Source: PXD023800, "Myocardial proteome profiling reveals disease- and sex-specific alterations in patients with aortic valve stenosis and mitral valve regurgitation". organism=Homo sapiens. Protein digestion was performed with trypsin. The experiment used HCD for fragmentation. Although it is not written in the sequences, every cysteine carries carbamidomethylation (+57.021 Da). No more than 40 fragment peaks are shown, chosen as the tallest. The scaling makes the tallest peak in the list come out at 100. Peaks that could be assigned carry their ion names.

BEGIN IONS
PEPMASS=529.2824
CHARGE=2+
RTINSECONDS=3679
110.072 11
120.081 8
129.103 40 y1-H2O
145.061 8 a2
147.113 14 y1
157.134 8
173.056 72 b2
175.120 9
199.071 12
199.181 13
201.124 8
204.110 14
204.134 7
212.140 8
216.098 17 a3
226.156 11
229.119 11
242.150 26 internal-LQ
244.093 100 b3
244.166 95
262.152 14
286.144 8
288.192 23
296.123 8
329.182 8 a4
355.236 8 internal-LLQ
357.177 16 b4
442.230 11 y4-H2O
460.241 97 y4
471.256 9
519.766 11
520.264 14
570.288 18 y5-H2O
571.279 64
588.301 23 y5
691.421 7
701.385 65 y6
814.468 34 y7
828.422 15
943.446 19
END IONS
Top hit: DGALLQPSEK
ID confidence: 99%
Mods: none
Error: +4.8 ppm
Cleavages seen: 6 of 9
Source protein: Obscurin (OBSCN, Q5VST9)
Organism: Homo sapiens
Observed mass: 1056.550 Da
Residues the ladder does not order: D1-G2, P7-E9